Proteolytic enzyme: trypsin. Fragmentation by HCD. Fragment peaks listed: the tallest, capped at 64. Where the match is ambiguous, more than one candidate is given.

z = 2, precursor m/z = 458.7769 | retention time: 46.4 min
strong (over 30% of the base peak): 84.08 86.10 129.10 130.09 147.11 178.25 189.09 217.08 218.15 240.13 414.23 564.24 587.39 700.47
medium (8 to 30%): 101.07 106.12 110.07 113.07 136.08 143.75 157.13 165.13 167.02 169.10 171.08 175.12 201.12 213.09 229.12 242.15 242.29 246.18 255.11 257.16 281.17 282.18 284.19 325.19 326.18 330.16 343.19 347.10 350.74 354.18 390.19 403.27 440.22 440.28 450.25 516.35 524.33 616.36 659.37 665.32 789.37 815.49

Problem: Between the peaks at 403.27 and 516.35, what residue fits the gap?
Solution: Taking the difference yields 113.08, in agreement with leucine or isoleucine (L/I), residue mass 113.08.

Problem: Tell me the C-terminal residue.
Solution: Residue: lysine (K).

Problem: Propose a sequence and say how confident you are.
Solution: TDLAIQKK
Confidence: 99%

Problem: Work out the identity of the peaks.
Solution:
| m/z | ion |
|---|---|
| 129.10 | y1-H2O |
| 147.11 | y1 |
| 217.08 | b2 |
| 86.10 | immonium L/I |
| 189.09 | a2 |
| 587.39 | y5 |
| 84.08 | immonium K-NH3 |
| 700.47 | y6 |
| 130.09 | y1-NH3 |
| 516.35 | y4 |
| 330.16 | b3 |
| 101.07 | immonium Q |
| 350.74 | y6^2 |
| 403.27 | y3 |
| 815.49 | y7 |

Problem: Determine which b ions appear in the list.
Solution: b2 and b3.